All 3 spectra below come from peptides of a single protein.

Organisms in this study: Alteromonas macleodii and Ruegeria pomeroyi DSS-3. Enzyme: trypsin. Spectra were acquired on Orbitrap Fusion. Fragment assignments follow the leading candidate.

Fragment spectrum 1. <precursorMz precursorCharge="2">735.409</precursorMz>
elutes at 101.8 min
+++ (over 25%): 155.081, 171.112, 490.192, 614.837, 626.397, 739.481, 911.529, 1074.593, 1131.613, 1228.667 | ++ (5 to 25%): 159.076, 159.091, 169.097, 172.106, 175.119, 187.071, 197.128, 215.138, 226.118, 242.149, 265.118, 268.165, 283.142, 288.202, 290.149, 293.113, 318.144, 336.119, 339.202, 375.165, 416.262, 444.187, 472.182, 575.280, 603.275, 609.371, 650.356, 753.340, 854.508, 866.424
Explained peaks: {"175.119": "y1 +R", "288.202": "y2 +L", "416.262": "y3 +Q", "626.397": "y5 +PL", "739.481": "y6 +L", "854.508": "y7 +D", "911.529": "y8 +G", "1074.593": "y9 +Y", "1131.613": "y10 +G", "1228.667": "y11 +P", "614.837": "y11(2+)", "650.356": "y12(2+) +A", "171.112": "b2 +LG", "242.149": "b3 +A", "339.202": "b4 +P", "609.371": "y5-NH3", "155.081": "int(PG)", "169.097": "int(AP)", "226.118": "int(GAP)", "283.142": "int(GAPG)", "318.144": "int(PGY)", "336.119": "int(YGD)", "375.165": "int(PGYG)", "490.192": "int(PGYGD)", "603.275": "int(PGYGDL)"}
Putative IDs:
1. LGAPGYGDLPLQLR [99%]

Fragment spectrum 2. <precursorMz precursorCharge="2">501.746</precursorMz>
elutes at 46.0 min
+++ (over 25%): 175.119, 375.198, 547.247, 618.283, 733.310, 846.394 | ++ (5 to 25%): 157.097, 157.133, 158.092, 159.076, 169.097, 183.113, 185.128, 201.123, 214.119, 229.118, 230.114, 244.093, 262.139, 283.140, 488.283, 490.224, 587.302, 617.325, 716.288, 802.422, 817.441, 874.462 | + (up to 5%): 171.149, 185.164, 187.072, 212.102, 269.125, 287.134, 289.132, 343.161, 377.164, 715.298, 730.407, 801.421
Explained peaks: {"175.119": "y1 +R", "375.198": "y3 +AE", "490.224": "y4 +D", "547.247": "y5 +G", "618.283": "y6 +A", "733.310": "y7 +D", "846.394": "y8 +I", "157.097": "b2 +GV", "158.092": "y1-NH3", "287.134": "y2-NH3", "715.298": "y7-H2O", "716.288": "y7-NH3", "159.076": "int(DA-CO)", "187.072": "int(DA)", "201.123": "int(ID-CO)", "229.118": "int(ID)", "244.093": "int(DAG)"}
Putative IDs:
1. GVIDAGDAER [99%]
Probable second peptide in the scan: KGSLEALER, charge 2, m/z 501.78; its peaks: y4 488.283, y5 617.325, y6 730.407, y7 817.441, y8 874.462

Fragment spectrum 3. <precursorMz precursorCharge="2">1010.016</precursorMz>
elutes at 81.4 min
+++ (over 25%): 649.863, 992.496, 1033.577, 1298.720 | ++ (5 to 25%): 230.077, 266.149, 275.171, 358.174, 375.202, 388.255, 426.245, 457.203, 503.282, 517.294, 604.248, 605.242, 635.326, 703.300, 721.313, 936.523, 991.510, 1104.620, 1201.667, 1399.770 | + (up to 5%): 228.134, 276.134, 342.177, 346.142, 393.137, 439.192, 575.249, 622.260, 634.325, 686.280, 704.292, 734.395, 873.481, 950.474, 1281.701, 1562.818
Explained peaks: {"426.245": "y4", "936.523": "y10", "1033.577": "y11 +P", "517.294": "y11(2+)", "1104.620": "y12 +A", "1201.667": "y13 +P", "1298.720": "y14 +P", "649.863": "y14(2+)", "1399.770": "y15 +T", "1562.818": "y16 +Y", "228.134": "b3 +AGV", "342.177": "b4 +N", "457.203": "b5 +D", "721.313": "b7 +YT", "1281.701": "y14-NH3", "439.192": "b5-H2O", "703.300": "b7-H2O", "704.292": "b7-NH3", "230.077": "int(ND)", "266.149": "int(PPA)", "393.137": "int(NDY)"}
Putative IDs:
1. AGVNDYTPPAPPAGTALPGPR [99%]

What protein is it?
Cytochrome c-type biogenesis protein CycH (cycH, Q5LQY3, Ruegeria pomeroyi).

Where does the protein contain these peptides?
GVIDAGDAER (54-63), LGAPGYGDLPLQLR (115-128), AGVNDYTPPAPPAGTALPGPR (303-323).

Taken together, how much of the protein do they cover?
Coverage: 45 of 411 residues, 11%.